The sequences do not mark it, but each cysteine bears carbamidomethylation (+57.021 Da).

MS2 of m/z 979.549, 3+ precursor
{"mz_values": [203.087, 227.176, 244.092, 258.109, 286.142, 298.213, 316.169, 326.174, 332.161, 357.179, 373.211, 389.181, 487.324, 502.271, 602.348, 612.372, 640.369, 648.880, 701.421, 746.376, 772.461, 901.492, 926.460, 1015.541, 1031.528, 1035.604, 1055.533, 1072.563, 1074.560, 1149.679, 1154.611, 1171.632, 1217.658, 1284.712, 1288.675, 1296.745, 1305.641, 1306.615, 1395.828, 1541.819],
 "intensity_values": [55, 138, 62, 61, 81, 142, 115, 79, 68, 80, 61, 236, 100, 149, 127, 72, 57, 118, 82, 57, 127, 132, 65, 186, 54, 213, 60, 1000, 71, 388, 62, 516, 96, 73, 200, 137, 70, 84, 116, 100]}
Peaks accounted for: 487.324 = y4, 602.348 = y5 +D, 701.421 = y6 +V, 772.461 = y7 +A, 901.492 = y8 +E, 1015.541 = y9 +N, 1072.563 = y10 +G, 1171.632 = y11 +V, 1284.712 = y12 +L, 1541.819 = y15 +GEA, 227.176 = b2 +LI, 298.213 = b3 +A, 612.372 = b6 +VNT, 1149.679 = b11, 1296.745 = b12 +F, 1395.828 = b13 +V, 1055.533 = y10-NH3, 1154.611 = y11-NH3, 244.092 = internal-NE, 258.109 = internal-GEA, 286.142 = internal-VGE, 326.174 = internal-PDL, 357.179 = internal-DQL
Candidates, best first:
1) LIAVNTPDLVLFVGEALVGNEAVDQLVK (0.99)
Molecular formula: C134H222N32O41 | Calculated mass: 2935.6270 Da | Cleavages seen: 15 of 27 | From protein: SRP receptor subunit alpha (srpra, E7EZW6) | Species: Danio rerio | Measured neutral mass: 2935.625 Da

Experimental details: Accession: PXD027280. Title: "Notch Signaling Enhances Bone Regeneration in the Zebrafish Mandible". The sample originates from Danio rerio. Digestion: trypsin. Instrument for these spectra: Q Exactive HF. Processing: isotope clusters collapsed and converted to charge 1; other peaks left as measured.